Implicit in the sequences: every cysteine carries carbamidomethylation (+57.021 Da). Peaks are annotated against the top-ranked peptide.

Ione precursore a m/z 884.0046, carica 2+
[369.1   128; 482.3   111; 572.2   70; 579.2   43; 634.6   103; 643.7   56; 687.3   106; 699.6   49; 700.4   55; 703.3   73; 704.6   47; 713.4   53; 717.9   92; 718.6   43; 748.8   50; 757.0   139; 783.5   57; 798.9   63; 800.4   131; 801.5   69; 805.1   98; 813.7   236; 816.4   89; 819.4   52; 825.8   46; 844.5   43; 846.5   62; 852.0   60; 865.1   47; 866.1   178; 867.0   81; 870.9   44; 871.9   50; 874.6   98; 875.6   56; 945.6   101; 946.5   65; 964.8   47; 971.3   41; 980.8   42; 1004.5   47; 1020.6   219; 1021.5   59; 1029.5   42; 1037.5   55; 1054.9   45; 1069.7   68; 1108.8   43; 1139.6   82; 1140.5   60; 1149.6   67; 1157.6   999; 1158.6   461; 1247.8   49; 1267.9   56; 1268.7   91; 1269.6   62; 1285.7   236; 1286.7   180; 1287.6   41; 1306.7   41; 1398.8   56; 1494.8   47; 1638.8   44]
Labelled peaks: 703.3 = y6, 816.4 = y7 +I, 945.6 = y8 +E, 1157.6 = y10 +PD, 579.2 = y10^2, 1285.7 = y11 +Q, 1398.8 = y12 +I, 757.0 = y13^2 +N, 813.7 = y14^2 +I, 369.1 = b3 +(ac)-VIN, 482.3 = b4 +I, 1139.6 = y10-H2O, 1268.7 = y11-NH3, 1494.8 = y13-H2O, 946.5 = y8 iso1, 1158.6 = y10 iso1, 1269.6 = y11-NH3 iso1, 1286.7 = y11 iso1
Candidate: (ac)-VINIQPDEISSIIRK
Confidence: confident
Elemental formula: C78H135N21O25; Share of listed intensity explained: 51%; Cleavages seen: 8 of 14; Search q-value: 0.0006; Neutral mass: 1765.995 Da; Stretches of unproven order: P6-D7, S10-K15

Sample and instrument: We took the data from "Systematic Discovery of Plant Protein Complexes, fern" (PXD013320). The sample material stems from Ceratopteris richardii. Sample details: run type: fraction series; material: frond extract; extract: native extract, size exclusion chromatography. Peptides were produced with trypsin as the protease. What were the spectra measured on? Orbitrap Fusion. Fragment tolerance: 0.5 m/z.